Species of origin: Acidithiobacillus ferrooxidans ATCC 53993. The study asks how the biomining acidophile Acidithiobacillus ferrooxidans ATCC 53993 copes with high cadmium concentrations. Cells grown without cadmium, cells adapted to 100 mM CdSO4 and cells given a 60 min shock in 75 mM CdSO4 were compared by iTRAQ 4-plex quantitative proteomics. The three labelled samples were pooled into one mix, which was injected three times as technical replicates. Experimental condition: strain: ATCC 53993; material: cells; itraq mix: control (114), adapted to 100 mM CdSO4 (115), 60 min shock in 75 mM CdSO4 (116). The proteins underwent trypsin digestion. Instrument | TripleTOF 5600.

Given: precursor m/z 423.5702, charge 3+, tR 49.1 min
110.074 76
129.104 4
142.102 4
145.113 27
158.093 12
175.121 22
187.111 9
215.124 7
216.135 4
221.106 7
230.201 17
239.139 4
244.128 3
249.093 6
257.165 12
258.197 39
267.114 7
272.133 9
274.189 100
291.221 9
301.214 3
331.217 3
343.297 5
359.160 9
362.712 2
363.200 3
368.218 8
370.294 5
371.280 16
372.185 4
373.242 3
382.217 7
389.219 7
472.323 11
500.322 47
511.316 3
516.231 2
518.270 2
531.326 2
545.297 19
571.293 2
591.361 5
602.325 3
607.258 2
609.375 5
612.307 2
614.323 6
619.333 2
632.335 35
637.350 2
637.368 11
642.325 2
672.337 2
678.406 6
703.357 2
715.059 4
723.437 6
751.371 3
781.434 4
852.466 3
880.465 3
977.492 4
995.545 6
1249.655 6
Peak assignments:
175.121	y1 +R
274.189	y2 +V
389.219	y3 +D
545.297	y5 +GV
632.335	y6 +S
258.197	b1 +(+144.10)-L
371.280	b2 +I
500.322	b3 +E
637.368	b4 +H
362.712	b5 2+ +S
781.434	b6 +G
995.545	b8 +VD
158.093	y1-NH3
257.165	y2-NH3
372.185	y3-NH3
614.323	y6-H2O
751.371	y7-H2O
382.217	b6-H2O 2+
230.201	a1
472.323	a3
359.160	int SGVD
110.074	immonium H
Sequence: (+144.10)-LIEHSGVDVR (99%)
Mass error: -9.3 ppm; Share of listed intensity explained: 70%; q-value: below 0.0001; Neutral mass: 1267.689 Da